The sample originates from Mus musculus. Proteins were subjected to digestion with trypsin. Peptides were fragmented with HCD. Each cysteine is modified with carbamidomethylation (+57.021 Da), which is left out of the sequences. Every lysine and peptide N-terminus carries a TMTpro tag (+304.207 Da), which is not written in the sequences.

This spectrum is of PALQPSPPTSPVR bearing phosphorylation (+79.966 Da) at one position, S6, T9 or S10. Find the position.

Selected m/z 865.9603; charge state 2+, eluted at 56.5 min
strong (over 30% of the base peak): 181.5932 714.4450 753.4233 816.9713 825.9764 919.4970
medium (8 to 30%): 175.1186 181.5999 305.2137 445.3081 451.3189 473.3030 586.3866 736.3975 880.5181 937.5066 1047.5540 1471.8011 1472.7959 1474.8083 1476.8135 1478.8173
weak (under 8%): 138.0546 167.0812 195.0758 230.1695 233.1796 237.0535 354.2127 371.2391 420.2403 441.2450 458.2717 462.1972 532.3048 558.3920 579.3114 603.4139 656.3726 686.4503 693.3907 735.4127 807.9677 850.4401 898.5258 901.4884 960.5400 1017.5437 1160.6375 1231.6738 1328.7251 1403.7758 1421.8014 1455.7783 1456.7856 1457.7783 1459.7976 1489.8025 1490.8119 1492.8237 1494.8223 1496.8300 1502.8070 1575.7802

Modified at S6: PALQPS(+79.97)PPTSPVR. S6 fits y6 at 656.3726 and y7 at 753.4233; the alternative, T9, fails to. What is seen for y4 at 458.2717, y6 at 656.3726 and y7 at 753.4233 fits S6 and does not fit S10.

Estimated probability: 0.99
Peaks accounted for: y7 = 753.4233; precursor-H3PO4²⁺ = 816.9713; b4 = 714.4450; y9-H3PO4 = 919.4970; b3 = 586.3866; b2 = 473.3030; b6-H3PO4 = 880.5181; y1 = 175.1186; tag ion = 305.2137; y7-NH3 = 736.3975; a2 = 445.3081; y10-H3PO4 = 1047.5540; y3-NH3 = 354.2127; a3 = 558.3920; a4 = 686.4503; y3 = 371.2391; y11-H3PO4 = 1160.6375; y7-H2O = 735.4127; y4 = 458.2717; y12-H3PO4 = 1231.6738; y4-NH3 = 441.2450; y6 = 656.3726; PPTSPV internal = 579.3114